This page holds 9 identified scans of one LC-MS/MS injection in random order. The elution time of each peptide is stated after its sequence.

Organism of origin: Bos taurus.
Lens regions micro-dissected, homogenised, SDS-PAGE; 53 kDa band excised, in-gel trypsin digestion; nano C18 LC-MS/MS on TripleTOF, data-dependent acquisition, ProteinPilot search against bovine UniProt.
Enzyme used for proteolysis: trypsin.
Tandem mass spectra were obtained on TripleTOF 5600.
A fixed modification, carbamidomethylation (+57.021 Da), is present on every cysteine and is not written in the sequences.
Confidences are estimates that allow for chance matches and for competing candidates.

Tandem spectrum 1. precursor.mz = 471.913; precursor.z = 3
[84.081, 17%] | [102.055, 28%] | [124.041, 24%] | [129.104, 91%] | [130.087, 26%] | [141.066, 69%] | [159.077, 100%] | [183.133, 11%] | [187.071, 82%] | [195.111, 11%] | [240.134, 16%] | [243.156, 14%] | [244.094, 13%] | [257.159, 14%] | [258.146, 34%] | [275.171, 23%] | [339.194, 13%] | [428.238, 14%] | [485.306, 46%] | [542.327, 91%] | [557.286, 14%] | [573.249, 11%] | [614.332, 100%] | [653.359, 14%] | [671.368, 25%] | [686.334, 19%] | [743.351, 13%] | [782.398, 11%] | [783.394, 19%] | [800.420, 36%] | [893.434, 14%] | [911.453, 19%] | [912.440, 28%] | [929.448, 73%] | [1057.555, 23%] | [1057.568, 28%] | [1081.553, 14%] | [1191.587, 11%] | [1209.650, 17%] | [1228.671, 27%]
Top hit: GEGLKEEEGPLQK - almost certain
Peak assignments: K-NH3 immonium 84.081 | E immonium 102.055 | y1-NH3 130.087 | a2 159.077 | b2 187.071 | y4^2+ 243.156 | b3 244.094 | y2-H2O 257.159 | y2-NH3 258.146 | y2 275.171 | y4 485.306 | y5 542.327 | y11^2+ 614.332 | y6-H2O 653.359 | y6 671.368 | b7 743.351 | y7-H2O 782.398 | y7-NH3 783.394 | y7 800.420 | y8-H2O 911.453 | y8-NH3 912.440 | y8 929.448 | y9 1057.555 | y11-H2O 1209.650
Recorded at 14.2 min

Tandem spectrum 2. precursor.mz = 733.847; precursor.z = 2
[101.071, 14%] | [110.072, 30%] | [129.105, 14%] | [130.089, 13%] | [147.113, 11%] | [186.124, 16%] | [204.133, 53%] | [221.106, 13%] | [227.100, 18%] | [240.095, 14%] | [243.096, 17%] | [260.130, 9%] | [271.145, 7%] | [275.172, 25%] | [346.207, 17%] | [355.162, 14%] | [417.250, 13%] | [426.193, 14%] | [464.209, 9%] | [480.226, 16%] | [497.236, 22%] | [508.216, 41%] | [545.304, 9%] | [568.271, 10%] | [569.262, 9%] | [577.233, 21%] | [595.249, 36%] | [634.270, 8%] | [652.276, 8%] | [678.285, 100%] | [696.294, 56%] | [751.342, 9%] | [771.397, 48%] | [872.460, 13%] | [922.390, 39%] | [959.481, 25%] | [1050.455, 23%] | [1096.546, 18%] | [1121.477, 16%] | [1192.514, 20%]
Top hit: (ac)-AEQHSTPEQAAAGK - almost certain
Peak assignments: Q immonium 101.071 | H immonium 110.072 | y1-NH3 130.089 | y1 147.113 | y2-H2O 186.124 | y2 204.133 | b2 243.096 | y3 275.172 | y4 346.207 | internal-PEQ 355.162 | y5 417.250 | internal-PEQAA 497.236 | b4 508.216 | y6 545.304 | internal-PEQAAA 568.271 | b5-H2O 577.233 | b5 595.249 | b13-NH3^2+ 652.276 | b6-H2O 678.285 | b6 696.294 | y8 771.397 | y9 872.460 | b8 922.390 | y10 959.481 | b9 1050.455 | y11 1096.546 | b10 1121.477 | b11 1192.514
Recorded at 12.8 min

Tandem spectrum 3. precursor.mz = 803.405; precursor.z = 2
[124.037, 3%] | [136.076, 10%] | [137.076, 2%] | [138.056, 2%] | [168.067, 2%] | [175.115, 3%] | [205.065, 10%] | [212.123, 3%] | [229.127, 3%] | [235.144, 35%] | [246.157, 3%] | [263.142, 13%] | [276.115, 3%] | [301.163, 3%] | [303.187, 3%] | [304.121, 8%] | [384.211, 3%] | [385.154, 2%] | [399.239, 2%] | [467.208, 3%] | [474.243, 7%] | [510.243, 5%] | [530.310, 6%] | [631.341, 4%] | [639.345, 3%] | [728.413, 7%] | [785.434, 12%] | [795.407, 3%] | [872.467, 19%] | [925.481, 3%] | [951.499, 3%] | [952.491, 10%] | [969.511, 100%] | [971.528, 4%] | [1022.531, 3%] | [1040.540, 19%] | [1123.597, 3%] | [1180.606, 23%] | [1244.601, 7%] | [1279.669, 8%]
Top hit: VYVGM(ox)APSGPTGGLGAR - almost certain
Peak assignments: Y immonium 136.076 | internal-GM(ox) 205.065 | y2-NH3 229.127 | a2 235.144 | y2 246.157 | b2 263.142 | y9-H2O^2+ 384.211 | y4-NH3 399.239 | y6 530.310 | y7 631.341 | y8 728.413 | y9 785.434 | y10 872.467 | y11-H2O 951.499 | y11-NH3 952.491 | y11 969.511 | y12-H2O 1022.531 | y12 1040.540 | y13-CH4SO 1123.597 | y14-CH4SO 1180.606 | y14 1244.601
Recorded at 16.9 min

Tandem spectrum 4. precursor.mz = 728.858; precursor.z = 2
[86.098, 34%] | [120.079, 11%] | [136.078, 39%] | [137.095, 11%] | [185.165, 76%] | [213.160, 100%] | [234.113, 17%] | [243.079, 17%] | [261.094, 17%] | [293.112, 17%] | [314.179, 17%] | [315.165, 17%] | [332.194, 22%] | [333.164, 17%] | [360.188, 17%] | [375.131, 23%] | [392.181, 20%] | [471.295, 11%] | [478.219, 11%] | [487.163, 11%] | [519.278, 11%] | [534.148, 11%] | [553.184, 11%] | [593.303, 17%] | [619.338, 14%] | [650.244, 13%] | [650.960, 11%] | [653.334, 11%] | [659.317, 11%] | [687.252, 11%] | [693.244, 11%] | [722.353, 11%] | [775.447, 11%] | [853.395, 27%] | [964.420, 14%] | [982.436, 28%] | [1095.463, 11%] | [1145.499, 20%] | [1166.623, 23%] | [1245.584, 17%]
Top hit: VIVYEMENFQGK - almost certain
Peak assignments: L/I immonium 86.098 | F immonium 120.079 | Y immonium 136.078 | a2 185.165 | b2 213.160 | internal-EM 261.094 | y3-NH3 315.165 | y3 332.194 | internal-VYE 392.181 | y5 593.303 | y6 722.353 | y7 853.395 | y8-H2O 964.420 | y8 982.436 | y9 1145.499
Recorded at 19.1 min

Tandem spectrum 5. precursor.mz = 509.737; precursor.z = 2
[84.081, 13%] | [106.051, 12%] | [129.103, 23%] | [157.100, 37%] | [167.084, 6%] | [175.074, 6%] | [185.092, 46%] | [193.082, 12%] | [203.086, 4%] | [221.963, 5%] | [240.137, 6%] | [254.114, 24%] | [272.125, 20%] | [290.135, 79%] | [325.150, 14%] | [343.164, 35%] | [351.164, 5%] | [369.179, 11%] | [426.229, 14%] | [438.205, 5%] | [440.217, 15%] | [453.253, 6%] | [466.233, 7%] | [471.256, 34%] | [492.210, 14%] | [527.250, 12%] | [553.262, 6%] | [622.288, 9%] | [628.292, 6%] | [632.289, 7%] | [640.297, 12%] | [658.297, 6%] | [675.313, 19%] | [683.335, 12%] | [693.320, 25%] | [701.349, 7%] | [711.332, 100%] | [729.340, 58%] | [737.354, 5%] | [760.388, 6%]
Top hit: EEKPSSAPSS - almost certain
Peak assignments: K-NH3 immonium 84.081 | y1 106.051 | y2-H2O 175.074 | internal-PS 185.092 | y2 193.082 | y3-H2O 272.125 | y3 290.135 | y4-H2O 343.164 | b3-H2O 369.179 | internal-PSSAP 440.217 | b4-H2O 466.233 | internal-PSSAPS 527.250 | b5-H2O 553.262 | y7 632.289 | b6-H2O 640.297 | b6 658.297 | a7 701.349 | b7-H2O 711.332 | b7 729.340 | y8 760.388
Recorded at 10.2 min

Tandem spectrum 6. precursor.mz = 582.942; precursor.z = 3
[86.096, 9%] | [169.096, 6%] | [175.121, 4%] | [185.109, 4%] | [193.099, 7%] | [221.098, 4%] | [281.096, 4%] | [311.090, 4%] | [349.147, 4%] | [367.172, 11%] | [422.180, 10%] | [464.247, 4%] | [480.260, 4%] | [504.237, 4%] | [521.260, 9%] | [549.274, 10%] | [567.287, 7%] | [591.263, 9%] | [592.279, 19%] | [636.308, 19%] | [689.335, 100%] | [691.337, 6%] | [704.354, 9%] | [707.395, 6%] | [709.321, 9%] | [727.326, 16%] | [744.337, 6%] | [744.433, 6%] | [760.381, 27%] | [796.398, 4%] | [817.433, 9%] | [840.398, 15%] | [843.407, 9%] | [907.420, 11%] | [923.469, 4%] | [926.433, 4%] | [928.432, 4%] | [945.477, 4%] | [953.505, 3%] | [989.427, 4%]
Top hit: HSAALSCLM(ox)APAVSCR - almost certain
Peak assignments: L/I immonium 86.096 | internal-AP 169.096 | y1 175.121 | b4 367.172 | y3 422.180 | b5 480.260 | y4 521.260 | b6-H2O 549.274 | b6 567.287 | y5 592.279 | y6 689.335 | b7-H2O 709.321 | b7 727.326 | y7 760.381 | b8 840.398 | y8 907.420
Recorded at 16.9 min

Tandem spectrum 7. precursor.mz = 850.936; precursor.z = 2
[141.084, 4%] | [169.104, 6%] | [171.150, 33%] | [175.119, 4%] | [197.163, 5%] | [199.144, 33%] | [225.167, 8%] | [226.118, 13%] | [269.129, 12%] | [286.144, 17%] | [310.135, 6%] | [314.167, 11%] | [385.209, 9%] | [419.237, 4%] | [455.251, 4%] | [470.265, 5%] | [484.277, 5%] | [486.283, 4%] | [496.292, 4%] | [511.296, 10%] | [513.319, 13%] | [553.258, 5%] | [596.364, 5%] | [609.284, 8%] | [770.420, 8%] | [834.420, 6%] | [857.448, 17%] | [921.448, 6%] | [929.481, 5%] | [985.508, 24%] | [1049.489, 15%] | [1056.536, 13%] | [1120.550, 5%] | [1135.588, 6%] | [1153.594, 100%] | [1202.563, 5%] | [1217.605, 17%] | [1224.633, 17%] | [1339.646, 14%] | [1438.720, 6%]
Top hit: VVVDAPAGASSSM(ox)PLQR - almost certain
Peak assignments: a2 171.150 | y1 175.119 | b2 199.144 | internal-PAG 226.118 | internal-VVDA 385.209 | b5 484.277 | y4-NH3 496.292 | y4 513.319 | y7-CH4SO 770.420 | y7 834.420 | y8-CH4SO 857.448 | y8 921.448 | y10-CH4SO 985.508 | y10 1049.489 | y11 1120.550 | y12-CH4SO 1153.594 | y12 1217.605 | y13-CH4SO 1224.633
Recorded at 16.4 min

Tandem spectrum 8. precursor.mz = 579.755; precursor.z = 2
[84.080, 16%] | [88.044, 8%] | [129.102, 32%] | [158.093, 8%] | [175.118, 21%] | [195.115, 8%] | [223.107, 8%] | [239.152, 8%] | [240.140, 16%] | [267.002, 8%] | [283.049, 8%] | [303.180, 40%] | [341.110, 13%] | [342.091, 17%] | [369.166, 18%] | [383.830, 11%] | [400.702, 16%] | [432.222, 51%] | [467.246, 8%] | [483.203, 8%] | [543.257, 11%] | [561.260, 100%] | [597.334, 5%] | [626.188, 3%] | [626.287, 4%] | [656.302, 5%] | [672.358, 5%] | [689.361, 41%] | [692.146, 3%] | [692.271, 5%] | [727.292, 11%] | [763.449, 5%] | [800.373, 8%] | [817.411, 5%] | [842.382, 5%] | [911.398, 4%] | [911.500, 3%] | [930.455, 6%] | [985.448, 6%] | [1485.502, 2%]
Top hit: (pyro)-QDDQKEEGAR - almost certain
Peak assignments: K-NH3 immonium 84.080 | y1-NH3 158.093 | y1 175.118 | y3 303.180 | b3 342.091 | y7-NH3^2+ 400.702 | y4 432.222 | y5-H2O 543.257 | y5 561.260 | y6 689.361 | b6 727.292 | y7 817.411
Recorded at 10.0 min

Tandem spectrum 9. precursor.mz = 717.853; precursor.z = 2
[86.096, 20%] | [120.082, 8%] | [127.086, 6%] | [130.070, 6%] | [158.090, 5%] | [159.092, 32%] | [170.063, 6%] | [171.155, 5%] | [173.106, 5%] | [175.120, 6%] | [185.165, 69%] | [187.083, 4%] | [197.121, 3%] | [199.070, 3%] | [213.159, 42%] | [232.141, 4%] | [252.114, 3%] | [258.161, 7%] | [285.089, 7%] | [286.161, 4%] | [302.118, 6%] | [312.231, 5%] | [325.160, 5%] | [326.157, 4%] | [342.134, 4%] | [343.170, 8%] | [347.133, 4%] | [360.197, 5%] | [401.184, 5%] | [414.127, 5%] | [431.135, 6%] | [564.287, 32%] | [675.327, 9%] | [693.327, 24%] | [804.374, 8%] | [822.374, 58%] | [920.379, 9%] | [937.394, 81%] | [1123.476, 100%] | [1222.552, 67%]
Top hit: IVVWDEEGFQGR - almost certain
Peak assignments: L/I immonium 86.096 | F immonium 120.082 | y1-NH3 158.090 | W immonium 159.092 | y1 175.120 | a2 185.165 | b2 213.159 | y2 232.141 | b3 312.231 | y3-NH3 343.170 | y3 360.197 | internal-VWD 401.184 | y5 564.287 | y6-H2O 675.327 | y6 693.327 | y7-H2O 804.374 | y7 822.374 | y8-NH3 920.379 | y8 937.394 | y9 1123.476 | y10 1222.552
Recorded at 19.6 min